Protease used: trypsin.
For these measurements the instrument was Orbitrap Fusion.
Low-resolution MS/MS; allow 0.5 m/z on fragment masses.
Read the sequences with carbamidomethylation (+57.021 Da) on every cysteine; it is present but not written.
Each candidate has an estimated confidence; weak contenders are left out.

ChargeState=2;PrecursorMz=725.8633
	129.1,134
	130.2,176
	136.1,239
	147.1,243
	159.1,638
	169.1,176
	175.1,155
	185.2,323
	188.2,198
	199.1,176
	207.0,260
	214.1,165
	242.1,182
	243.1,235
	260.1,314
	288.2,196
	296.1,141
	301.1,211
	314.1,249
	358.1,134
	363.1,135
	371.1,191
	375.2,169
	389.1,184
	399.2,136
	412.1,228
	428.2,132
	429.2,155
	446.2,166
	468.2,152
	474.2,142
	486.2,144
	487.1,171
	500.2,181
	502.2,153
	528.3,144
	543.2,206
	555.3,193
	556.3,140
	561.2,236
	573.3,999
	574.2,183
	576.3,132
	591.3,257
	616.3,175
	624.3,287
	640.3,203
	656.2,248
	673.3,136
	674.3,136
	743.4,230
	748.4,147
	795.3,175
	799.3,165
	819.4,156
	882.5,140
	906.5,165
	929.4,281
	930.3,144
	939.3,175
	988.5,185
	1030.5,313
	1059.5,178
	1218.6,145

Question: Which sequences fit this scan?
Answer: SFWTGEGIPSEIK (99%)

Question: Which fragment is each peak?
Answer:
y1-H2O 129.1
y1 147.1
immonium W 159.1
a2 207.0
y2-H2O 242.1
y2-NH3 243.1
y2 260.1
y3 389.1
y5-H2O 555.3
b5-H2O 561.2
y5 573.3
y5 13C 574.2
y7 743.4
y9 929.4
y9 13C 930.3
y10 1030.5

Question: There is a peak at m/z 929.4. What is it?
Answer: The ion at m/z 929.4 is y9, corresponding to the last 9 residues (GEGIPSEIK), charge 1+.

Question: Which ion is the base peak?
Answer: You are looking at y5 at m/z 573.3, which corresponds to the last 5 residues (PSEIK), charge 1+.

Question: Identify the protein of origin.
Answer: Lipolytic enzyme, G-D-S-L (Tery_1679, Q114X4), residues 69 to 81.

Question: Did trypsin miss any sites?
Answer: Zero missed sites.